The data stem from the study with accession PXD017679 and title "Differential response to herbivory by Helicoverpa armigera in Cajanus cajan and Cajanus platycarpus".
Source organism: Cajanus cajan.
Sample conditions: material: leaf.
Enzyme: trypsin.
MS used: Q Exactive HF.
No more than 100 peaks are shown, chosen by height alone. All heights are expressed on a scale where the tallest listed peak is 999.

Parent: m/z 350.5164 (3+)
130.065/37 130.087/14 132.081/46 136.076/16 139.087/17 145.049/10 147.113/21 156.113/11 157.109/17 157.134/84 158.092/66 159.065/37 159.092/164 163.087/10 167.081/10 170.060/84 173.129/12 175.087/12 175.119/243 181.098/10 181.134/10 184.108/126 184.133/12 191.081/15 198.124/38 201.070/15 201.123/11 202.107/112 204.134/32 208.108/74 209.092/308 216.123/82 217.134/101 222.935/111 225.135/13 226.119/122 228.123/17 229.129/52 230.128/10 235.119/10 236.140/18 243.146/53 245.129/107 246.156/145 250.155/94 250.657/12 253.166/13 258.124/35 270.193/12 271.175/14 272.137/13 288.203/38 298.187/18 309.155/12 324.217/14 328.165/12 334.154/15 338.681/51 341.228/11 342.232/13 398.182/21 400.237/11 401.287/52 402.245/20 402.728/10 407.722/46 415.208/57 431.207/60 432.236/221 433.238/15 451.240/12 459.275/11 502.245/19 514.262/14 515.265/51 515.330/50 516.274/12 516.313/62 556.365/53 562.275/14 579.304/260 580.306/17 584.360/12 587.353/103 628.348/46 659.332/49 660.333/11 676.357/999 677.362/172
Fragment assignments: y_1 (175.119), y_2 (246.156), y_3 (432.236), y_4 (579.304), y_5 (676.357), y_5++ (338.681), y_6++ (402.728), y_1-H2O (157.109), y_1-NH3 (158.092), y_2-NH3 (229.129), y_3-NH3 (415.208), y_3-NH3++ (208.108), y_4-NH3 (562.275), y_5-NH3 (659.332), y_7-NH3++ (451.240), int. PF-CO (217.134), int. WA-CO (230.128), int. NK (243.146), int. PF (245.129), int. WA (258.124), int. FW (334.154), int. PFW (431.207), int. PFWA (502.245), imm(W) (159.092), y_3 M+1 (433.238), y_4 M+1 (580.306), y_5-NH3 M+1 (660.333), y_5 M+1 (677.362)
Top hit: MNKPFWAR [0.99]
Elemental formula: C49H72N14O10S
Monoisotopic mass: 1048.5277 Da
Matched intensity: 57%
Backbone bonds with an ion: 6 of 7
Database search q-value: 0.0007
Protein: Uncharacterized protein (KK1_033195, A0A151RRS7)
Species: Cajanus cajan
Neutral mass: 1048.527 Da
Residues the ladder does not order: M1-N2